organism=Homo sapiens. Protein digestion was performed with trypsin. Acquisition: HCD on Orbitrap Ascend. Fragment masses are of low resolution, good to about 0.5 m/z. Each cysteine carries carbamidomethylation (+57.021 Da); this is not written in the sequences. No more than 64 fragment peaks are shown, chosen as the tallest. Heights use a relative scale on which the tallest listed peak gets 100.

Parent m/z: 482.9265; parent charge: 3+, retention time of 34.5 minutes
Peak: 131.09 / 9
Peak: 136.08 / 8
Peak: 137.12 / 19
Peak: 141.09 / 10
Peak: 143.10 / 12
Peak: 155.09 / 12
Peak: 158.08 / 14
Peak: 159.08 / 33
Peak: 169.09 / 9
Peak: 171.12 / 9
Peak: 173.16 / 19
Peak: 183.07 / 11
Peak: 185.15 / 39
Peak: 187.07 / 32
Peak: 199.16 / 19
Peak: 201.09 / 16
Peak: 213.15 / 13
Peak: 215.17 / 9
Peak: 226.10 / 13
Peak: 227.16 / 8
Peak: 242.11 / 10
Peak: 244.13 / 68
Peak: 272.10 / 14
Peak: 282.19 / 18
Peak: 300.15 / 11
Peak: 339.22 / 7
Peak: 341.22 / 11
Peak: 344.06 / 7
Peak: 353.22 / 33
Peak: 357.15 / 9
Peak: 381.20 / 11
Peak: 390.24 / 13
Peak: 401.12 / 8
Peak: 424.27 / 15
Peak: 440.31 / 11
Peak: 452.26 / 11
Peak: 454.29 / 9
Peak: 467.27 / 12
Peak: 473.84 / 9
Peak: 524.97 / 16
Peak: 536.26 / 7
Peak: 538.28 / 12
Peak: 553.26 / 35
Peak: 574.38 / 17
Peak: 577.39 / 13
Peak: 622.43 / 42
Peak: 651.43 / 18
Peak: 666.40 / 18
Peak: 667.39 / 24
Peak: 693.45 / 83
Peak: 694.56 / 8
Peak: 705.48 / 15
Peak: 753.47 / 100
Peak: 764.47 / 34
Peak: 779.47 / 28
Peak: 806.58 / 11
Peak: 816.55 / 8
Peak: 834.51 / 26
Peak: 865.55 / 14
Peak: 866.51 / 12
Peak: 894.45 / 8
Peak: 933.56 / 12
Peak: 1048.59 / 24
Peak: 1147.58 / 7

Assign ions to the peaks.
{"y1 +K[+8.0142]": 155.09, "y2 +A": 226.10, "y3 +L": 339.22, "y4 +T": 440.31, "y5 +H": 577.39, "y6 +Q": 705.48, "y6^2+": 353.22, "y7 +E": 834.51, "y8 +V": 933.56, "y8^2+": 467.27, "y9 +D": 1048.59, "y9^2+": 524.97, "y10 +V": 1147.58, "y10^2+": 574.38, "y12^2+ +GE": 667.39, "b2 +IG": 171.12, "b3 +E": 300.15, "y1-18": 137.12, "b3-18": 282.19, "b4-18": 381.20, "a2": 143.10, "a3": 272.10}

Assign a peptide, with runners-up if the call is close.
IGEVDVEQHTLAK[+8.0142]
Assignment confidence: very strong

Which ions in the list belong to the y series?
y1, y2, y3, y4, y5, y6, y7, y8, y9, y10 and y12.